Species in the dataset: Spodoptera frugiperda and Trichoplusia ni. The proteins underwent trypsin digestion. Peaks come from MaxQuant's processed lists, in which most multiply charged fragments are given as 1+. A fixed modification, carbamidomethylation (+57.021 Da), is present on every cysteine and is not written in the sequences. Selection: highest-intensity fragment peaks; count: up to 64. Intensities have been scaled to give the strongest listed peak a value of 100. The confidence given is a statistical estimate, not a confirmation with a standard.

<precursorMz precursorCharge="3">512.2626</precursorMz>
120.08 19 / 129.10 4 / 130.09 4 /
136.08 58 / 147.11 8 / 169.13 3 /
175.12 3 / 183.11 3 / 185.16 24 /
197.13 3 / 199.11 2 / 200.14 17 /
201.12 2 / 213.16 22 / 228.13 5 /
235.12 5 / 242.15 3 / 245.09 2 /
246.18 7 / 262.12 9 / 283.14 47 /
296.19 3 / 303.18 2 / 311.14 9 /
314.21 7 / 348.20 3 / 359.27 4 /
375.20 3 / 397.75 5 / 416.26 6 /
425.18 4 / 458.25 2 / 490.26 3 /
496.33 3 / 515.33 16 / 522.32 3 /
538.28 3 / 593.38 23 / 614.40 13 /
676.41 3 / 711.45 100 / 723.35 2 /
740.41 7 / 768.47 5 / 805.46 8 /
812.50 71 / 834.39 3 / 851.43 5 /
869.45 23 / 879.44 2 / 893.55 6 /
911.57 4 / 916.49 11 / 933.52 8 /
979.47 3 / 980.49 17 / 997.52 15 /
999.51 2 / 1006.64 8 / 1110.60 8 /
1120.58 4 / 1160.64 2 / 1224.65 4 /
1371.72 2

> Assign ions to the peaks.
* 147.11 = y(1)
* 246.18 = y(2)
* 359.27 = y(3)
* 496.33 = y(4)
* 593.38 = y(5)
* 740.41 = y(6)
* 869.45 = y(7)
* 997.52 = y(8)
* 1110.60 = y(9)
* 1224.65 = y(10)
* 1371.72 = y(11)
* 311.14 = b(2)
* 425.18 = b(3)
* 129.10 = y(1)-H2O
* 130.09 = y(1)-NH3
* 676.41 = y(6)-CH4SO
* 805.46 = y(7)-CH4SO
* 933.52 = y(8)-CH4SO
* 980.49 = y(8)-NH3
* 490.26 = y(8)-H2O++
* 1160.64 = y(10)-CH4SO
* 283.14 = a(2)
* 348.20 = internal PHI
* 375.20 = internal FNL
* 120.08 = imm. F
* 136.08 = imm. Y

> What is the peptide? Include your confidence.
YFNLQEM[Oxidation]PHIVK
Confidence: firm